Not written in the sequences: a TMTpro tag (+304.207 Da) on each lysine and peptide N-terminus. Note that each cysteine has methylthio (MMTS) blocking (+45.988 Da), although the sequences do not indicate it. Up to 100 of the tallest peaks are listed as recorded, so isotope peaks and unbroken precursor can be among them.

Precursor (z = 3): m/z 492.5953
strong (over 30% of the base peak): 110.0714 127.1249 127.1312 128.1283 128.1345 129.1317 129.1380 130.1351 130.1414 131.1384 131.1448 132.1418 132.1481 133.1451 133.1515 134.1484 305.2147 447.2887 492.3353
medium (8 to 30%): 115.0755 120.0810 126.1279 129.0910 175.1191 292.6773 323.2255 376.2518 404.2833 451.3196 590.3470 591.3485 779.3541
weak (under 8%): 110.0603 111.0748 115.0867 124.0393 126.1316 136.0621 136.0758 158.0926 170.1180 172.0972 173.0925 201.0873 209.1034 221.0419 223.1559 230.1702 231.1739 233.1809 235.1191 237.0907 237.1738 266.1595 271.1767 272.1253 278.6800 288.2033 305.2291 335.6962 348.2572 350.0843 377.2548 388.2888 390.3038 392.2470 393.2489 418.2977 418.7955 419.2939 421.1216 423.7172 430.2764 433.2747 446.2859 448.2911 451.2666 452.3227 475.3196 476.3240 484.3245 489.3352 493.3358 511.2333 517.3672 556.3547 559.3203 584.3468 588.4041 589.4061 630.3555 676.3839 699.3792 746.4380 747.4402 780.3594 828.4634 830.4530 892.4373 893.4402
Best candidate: AAHLCAEAALR, confident, 99%
Mods: only the fixed ones
Chemical formula: C56[13C]7H107N17[15N]2O17S2
Matched intensity: 77%
Bonds covered: 9 of 10
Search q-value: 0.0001
Protein: Proliferation-associated protein 2G4 (PA2G4, Q9UQ80)
Observed mass: 1474.764 Da
Residues the ladder does not order: none
Ion assignments: 110.0714 imm H, 111.0748 imm H isotope, 126.1279 tag reporter, 126.1316 tag reporter, 127.1249 tag reporter, 127.1312 tag reporter, 128.1283 tag reporter, 128.1345 tag reporter, 129.1317 tag reporter, 129.1380 tag reporter, 130.1351 tag reporter, 130.1414 tag reporter, 131.1384 tag reporter, 131.1448 tag reporter, 132.1418 tag reporter, 132.1481 tag reporter, 133.1451 tag reporter, 133.1515 tag reporter, 134.1484 tag reporter, 158.0926 y1-NH3, 173.0925 internal-AE-CO, 175.1191 y1, 201.0873 internal-AE, 209.1034 internal-AH, 221.0419 internal-CA, 271.1767 y2-NH3, 272.1253 internal-AEA, 288.2033 y2, 292.6773 b3++, 305.2147 cleaved tag, 348.2572 a1, 350.0843 internal-CAE, 376.2518 b1, 377.2548 b1 isotope, 419.2939 a2, 421.1216 internal-CAEA, 423.7172 b5++, 430.2764 y4, 447.2887 b2, 448.2911 b2 isotope, 556.3547 a3, 559.3203 y5, 584.3468 b3, 630.3555 y6, 779.3541 y7, 780.3594 y7 isotope, 892.4373 y8, 893.4402 y8 isotope

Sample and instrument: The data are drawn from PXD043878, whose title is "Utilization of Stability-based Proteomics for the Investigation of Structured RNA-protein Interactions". The sample analysed here came from Homo sapiens. LNCaP nuclear lysates treated with RNA ligands; SPROX, TPP or triple helix pulldown; iFASP digestion, TMT 16-plex labelling, offline C18 cleanup; LC-MS/MS on Orbitrap Exploris 480. The sample: strain: LNCaP; material: nuclear lysate. Proteins were digested with trypsin. Mass spectrometer Orbitrap Exploris 480, fragmentation HCD.